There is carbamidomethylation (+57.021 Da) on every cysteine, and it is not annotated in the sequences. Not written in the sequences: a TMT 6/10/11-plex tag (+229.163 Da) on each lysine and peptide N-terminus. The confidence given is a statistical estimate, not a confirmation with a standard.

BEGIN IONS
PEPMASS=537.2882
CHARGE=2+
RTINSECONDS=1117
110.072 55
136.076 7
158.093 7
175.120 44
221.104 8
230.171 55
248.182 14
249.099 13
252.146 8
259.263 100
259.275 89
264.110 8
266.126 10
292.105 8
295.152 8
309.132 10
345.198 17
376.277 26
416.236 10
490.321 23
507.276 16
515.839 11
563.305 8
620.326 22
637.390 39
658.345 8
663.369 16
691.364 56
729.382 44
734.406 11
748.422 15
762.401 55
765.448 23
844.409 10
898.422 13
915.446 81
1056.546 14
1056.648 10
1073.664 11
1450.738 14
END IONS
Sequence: DAFGAAHR (99%)
PTMs: only the fixed ones
Molecular formula: C44[13C]4H73N14[15N]O13
Calculated monoisotopic mass: 1072.5617 Da
Error: +0.2 ppm
Species: Bacillus subtilis
Observed mass: 1072.562 Da
Order not shown by the fragments: none
Annotation: 175.120 -> y1; 658.345 -> y6; 729.382 -> y7; 345.198 -> b1; 416.236 -> b2; 563.305 -> b3; 620.326 -> b4; 691.364 -> b5; 762.401 -> b6; 158.093 -> y1-17; 295.152 -> y2-17; 663.369 -> a5; 734.406 -> a6; 110.072 -> H immonium; 230.171 -> whole tag

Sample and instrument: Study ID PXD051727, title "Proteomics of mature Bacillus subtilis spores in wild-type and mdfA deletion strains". Species of origin: Bacillus subtilis PY79. Sample details: strain: PY79; material: mature spores; extract: high pH reversed-phase peptide fraction; fraction: 3. The enzyme used for digestion was trypsin. Source instrument: Orbitrap Fusion.